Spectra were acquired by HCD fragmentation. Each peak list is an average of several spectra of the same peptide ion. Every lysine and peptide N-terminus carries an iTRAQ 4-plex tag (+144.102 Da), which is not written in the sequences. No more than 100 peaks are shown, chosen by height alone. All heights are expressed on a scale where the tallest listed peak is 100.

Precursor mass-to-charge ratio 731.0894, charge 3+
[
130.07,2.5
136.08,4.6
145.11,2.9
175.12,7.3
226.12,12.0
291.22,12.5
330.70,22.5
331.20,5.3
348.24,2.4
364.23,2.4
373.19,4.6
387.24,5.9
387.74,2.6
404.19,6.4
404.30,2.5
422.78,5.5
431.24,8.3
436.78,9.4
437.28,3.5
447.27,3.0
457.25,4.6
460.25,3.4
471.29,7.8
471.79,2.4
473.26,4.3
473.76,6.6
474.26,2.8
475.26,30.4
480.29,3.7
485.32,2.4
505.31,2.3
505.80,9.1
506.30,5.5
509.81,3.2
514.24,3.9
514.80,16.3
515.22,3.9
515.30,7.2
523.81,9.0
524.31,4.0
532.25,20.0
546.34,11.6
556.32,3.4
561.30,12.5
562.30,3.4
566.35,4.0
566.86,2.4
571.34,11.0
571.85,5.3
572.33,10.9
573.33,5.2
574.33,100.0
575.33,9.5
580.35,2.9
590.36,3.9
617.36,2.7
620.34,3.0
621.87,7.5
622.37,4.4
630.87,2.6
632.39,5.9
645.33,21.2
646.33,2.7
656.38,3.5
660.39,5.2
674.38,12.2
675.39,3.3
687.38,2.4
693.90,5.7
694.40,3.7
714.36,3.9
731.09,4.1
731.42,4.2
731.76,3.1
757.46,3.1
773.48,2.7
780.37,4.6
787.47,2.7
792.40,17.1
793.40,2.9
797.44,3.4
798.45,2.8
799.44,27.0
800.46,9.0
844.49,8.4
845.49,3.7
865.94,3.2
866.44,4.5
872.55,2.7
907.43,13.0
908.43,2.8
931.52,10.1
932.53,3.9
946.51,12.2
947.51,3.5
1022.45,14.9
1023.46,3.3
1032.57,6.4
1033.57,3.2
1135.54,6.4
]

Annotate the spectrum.
175.12: y1; 460.25: y4; 561.30: y5; 674.38: y6; 787.47: y7; 844.49: y8; 931.52: y9; 1032.57: y10; 660.39: b4; 330.70: b4^2; 773.48: b5; 387.24: b5^2; 872.55: b6; 436.78: b6^2; 480.29: b7^2; 523.81: b8^2; 580.35: b9^2; 630.87: b10^2; 656.38: y6-H2O; 471.29: b7-H2O^2; 514.80: b8-H2O^2; 571.34: b9-H2O^2; 621.87: b10-H2O^2; 693.90: b12-H2O^2; 632.39: a4; 731.09: p^3; 145.11: cleaved tag; 331.20: b4^2+i; 387.74: b5^2+i; 437.28: b6^2+i; 471.79: b7-H2O^2+i; 515.30: b8-H2O^2+i; 524.31: b8^2+i; 562.30: y5+i; 571.85: b9-H2O^2+i; 622.37: b10-H2O^2+i; 675.39: y6+i; 694.40: b12-H2O^2+i; 731.42: p^3+i; 731.76: p^3+2i; 845.49: y8+i; 932.53: y9+i; 1033.57: y10+i

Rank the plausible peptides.
AGKDLVSSLTSGLLTIGDR
Confidence in the match: 0.99